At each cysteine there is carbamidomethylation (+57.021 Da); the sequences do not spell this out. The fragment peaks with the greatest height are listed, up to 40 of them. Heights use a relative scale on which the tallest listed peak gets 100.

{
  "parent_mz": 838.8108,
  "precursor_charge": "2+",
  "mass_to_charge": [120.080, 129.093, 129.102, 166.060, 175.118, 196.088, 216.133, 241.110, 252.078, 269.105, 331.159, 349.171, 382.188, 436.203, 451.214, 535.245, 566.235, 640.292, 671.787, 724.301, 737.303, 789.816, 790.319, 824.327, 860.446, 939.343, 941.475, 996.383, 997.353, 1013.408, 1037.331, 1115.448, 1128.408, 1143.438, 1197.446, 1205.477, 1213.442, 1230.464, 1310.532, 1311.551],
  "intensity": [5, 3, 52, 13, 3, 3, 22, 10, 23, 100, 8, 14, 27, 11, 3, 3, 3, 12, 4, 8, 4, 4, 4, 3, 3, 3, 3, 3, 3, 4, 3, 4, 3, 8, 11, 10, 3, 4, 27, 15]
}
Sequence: MHIS[+79.9663]DEEDGFSKDS, 99%
Formula: C65H98N17O31PS; Monoisotopic mass: 1675.6073 Da; Error: -0.1 ppm; Matched intensity: 71%; Cleavages seen: 7 of 13
Peak identities: 120.080 -> immonium F | 216.133 -> SK internal | 241.110 -> a2+ | 269.105 -> b2+ | 331.159 -> y3-H2O+ | 349.171 -> y3+ | 382.188 -> b3+ | 436.203 -> y4+ | 451.214 -> b4-H3PO4+ | 566.235 -> b5-H3PO4+ | 640.292 -> y6+ | 724.301 -> y13-H3PO4++ | 737.303 -> y7-H2O+ | 789.816 -> prec-H3PO4++ | 790.319 -> prec-H3PO4++ isotope | 824.327 -> b7-H3PO4+ | 939.343 -> b8-H3PO4+ | 996.383 -> b9-H3PO4+ | 1013.408 -> y9+ | 1037.331 -> b8+ | 1128.408 -> y10+ | 1143.438 -> b10-H3PO4+ | 1197.446 -> y11-H3PO4+ | 1230.464 -> b11-H3PO4+ | 1310.532 -> y12-H3PO4+ | 1311.551 -> y12-H3PO4+ isotope

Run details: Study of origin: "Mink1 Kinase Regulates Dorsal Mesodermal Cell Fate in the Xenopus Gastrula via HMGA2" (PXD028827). The sample comes from Xenopus tropicalis. Conditions of this sample: material: whole embryo lysate, soluble fraction; genotype: mink1 crispant; treatment: Cas9 with mink1 sgRNA injection; time: stage 10. Data were collected on LTQ Orbitrap Elite.